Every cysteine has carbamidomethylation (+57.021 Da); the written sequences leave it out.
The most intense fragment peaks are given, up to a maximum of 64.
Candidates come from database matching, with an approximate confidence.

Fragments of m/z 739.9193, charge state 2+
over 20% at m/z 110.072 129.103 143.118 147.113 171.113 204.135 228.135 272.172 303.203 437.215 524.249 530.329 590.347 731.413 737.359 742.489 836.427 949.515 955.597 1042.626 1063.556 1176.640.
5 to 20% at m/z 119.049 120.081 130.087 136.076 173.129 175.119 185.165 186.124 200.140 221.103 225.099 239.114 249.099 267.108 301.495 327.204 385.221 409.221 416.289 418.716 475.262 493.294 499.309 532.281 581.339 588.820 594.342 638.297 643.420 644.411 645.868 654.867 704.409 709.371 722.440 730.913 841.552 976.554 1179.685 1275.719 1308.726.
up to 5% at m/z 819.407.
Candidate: AVEHSNVVINLVGK [0.99]
Modifications: none; Formula: C65H111N19O20; Calculated mass: 1477.8253 Da; Mass error: -0.8 ppm; Explained intensity: 86%; Backbone bonds with an ion: 13 of 13; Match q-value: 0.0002; Measured neutral mass: 1477.824 Da
Fragment matches:
110.072 imm H
129.103 y1-H2O
130.087 y1-NH3
143.118 a2
147.113 y1
171.113 b2
186.124 y2-H2O
200.140 internal-IN-CO
204.135 y2
225.099 internal-HS
228.135 internal-IN
239.114 internal-EH-CO
249.099 internal-EH-H2O
267.108 internal-EH
303.203 y3
327.204 internal-VIN
409.221 a4
416.289 y4
418.716 b8^2+
437.215 b4
475.262 b9^2+
524.249 b5
530.329 y5
532.281 b10^2+
581.339 y11-H2O^2+
588.820 b11^2+
590.347 y11^2+
638.297 b6
643.420 y6
645.868 y12-H2O^2+
654.867 y12^2+
704.409 y13^2+
730.913 prec-H2O^2+
731.413 prec-NH3^2+
737.359 b7
742.489 y7
819.407 b8-NH3
836.427 b8
841.552 y8
949.515 b9
955.597 y9
1042.626 y10
1063.556 b10
1176.640 b11
1179.685 y11
1275.719 b12
1308.726 y12

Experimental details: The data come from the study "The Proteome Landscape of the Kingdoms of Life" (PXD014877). The digest was prepared with trypsin. Spectra were recorded on Q Exactive using HCD fragmentation.